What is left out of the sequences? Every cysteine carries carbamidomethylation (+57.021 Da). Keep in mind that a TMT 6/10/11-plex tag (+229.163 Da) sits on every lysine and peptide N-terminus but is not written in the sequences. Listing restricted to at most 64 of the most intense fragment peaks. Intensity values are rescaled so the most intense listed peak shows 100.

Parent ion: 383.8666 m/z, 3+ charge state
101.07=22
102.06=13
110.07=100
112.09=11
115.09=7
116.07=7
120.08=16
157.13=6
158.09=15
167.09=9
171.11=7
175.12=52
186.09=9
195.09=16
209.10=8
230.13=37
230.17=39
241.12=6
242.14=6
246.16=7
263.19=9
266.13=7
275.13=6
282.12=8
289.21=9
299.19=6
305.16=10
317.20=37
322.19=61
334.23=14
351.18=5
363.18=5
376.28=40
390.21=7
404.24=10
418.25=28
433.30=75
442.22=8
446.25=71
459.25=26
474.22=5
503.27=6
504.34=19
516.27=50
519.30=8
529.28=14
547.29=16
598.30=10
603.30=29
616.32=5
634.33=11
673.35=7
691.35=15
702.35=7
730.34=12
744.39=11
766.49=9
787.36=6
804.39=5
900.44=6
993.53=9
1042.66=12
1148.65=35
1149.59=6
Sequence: SETSGHFR
Conf.: 0.99
Other possibilities: none
PTMs: only the fixed ones
Error: +0.2 ppm
Cleavages seen: 7 of 7
Measured neutral mass: 1148.578 Da
Cleavage: one end was not made by the enzyme
Annotated peaks: 175.12: y1, 322.19: y2, 459.25: y3, 230.13: y3++, 516.27: y4, 603.30: y5, 317.20: b1, 446.25: b2, 547.29: b3, 634.33: b4, 691.35: b5, 158.09: y1-NH3, 305.16: y2-NH3, 442.22: y3-NH3, 529.28: b3-H2O, 616.32: b4-H2O, 289.21: a1, 418.25: a2, 519.30: a3, 1149.59: p, 167.09: int GH-CO, 195.09: int GH, 282.12: int SGH, 102.06: immonium E, 110.07: immonium H, 112.09: immonium R-NH3, 120.08: immonium F, 230.17: cleaved tag

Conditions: Organism of origin: Homo sapiens. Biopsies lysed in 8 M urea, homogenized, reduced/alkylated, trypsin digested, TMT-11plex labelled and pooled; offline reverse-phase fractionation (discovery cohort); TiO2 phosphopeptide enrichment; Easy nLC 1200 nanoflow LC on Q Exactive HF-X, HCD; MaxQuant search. Protein cleavage by trypsin. Data acquired on Q Exactive HF-X. Fragment peaks have been charge-reduced to 1+ wherever their charge could be determined.